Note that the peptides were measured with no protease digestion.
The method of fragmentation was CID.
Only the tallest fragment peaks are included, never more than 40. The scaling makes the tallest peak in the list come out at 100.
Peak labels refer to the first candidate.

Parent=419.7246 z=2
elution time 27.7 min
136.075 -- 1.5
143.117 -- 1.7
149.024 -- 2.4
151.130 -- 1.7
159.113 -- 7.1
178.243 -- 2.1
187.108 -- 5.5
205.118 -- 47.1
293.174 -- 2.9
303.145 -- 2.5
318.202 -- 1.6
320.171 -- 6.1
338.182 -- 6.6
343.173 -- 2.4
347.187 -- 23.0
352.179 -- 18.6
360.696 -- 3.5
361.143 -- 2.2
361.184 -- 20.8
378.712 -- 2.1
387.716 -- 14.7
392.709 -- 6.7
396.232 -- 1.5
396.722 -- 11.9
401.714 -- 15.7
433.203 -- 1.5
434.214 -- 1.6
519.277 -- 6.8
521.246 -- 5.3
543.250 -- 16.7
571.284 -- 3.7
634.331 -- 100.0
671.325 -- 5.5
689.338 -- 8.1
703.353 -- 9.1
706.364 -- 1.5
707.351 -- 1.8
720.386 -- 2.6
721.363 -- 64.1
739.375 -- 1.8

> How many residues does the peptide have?
Residue count: 8.

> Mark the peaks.
634.331: b6
721.363: b7
205.118: y2
361.184: b7^2
352.179: b7-H2O^2
703.353: b7-H2O
519.277: y6
320.171: b2
187.108: y2-H2O
521.246: b5
303.145: b2-NH3
434.214: b4
318.202: y3
136.075: Y immonium

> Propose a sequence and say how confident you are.
YRGGSISV (prob. 98%)

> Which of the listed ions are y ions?
y2, y3 and y6.

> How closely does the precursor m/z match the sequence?
Computed m/z 419.7245, giving +0.2 ppm error.